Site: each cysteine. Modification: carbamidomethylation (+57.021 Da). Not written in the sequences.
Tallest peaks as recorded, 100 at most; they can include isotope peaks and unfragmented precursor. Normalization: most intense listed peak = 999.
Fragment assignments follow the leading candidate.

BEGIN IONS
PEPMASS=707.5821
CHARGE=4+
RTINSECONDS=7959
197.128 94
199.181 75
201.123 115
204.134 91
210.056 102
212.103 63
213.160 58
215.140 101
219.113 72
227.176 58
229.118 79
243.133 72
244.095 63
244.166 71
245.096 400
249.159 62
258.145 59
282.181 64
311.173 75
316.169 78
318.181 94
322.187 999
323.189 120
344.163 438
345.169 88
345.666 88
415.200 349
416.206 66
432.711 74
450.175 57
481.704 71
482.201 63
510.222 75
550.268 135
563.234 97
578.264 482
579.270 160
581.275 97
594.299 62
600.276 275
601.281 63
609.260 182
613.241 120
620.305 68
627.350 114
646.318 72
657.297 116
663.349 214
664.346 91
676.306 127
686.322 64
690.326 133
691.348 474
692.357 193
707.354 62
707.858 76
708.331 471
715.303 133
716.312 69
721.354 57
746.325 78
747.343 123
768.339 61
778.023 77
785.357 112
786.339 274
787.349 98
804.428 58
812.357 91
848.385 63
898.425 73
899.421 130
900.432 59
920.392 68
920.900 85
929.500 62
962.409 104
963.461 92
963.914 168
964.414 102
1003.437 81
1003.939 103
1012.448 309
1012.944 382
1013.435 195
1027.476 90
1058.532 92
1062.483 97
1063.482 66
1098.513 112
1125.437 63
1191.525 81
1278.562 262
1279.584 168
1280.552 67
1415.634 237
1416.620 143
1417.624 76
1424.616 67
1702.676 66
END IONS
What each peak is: 322.187 y2 +FR, 219.113 y3++ +D, 600.276 y4 +Y, 715.303 y5 +D, 786.339 y6 +A, 899.421 y7 +L, 1062.483 y8 +Y, 1191.525 y9 +E, 1278.562 y10 +S, 1415.634 y11 +H, 812.357 y13++ +AH, 920.392 y15++ +TD, 963.914 y16++ +S, 1012.448 y17++ +P, 245.096 b2 +PM(ox), 344.163 b3 +V, 415.200 b4 +A, 578.264 b5 +Y, 691.348 b6 +L, 804.428 b7 +L, 768.339 y6-H2O, 1003.437 y17-H2O++, 627.350 b6-CH4SO, 316.169 a3, 550.268 a5, 663.349 a6, 199.181 internal-LL-CO, 227.176 internal-LL, 609.260 internal-PSTDAH, 323.189 y2 iso1, 345.169 b3 iso1, 416.206 b4 iso1, 579.270 b5 iso1, 601.281 y4 iso1, 664.346 a6 iso1, 692.357 b6 iso1, 716.312 y5 iso1, 787.349 y6 iso1, 900.432 y7 iso1, 920.900 y15++ iso1, 964.414 y16++ iso1, 1003.939 y17-H2O++ iso1, 1012.944 y17++ iso1, 1063.482 y8 iso1
ID: PM(ox)VAYLLPSTDAHHSEYLADYDFR (confidence 0.70); P(ox)MVAYLLPSTDAHHSEYLADYDFR (confidence 0.25)
The fragments leave the site open.

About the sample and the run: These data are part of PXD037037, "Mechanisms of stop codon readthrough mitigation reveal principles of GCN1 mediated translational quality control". The study covers Caenorhabditis elegans and Homo sapiens. Worm lysates were used for GFP-Trap or UV-crosslinked biotinylated-probe mRNA pull-down. Bound proteins were digested on-bead with the iST kit (trypsin) and measured label-free on a Q Exactive HF. Digested with trypsin. MS2 spectra: HCD, acquired on Q Exactive HF.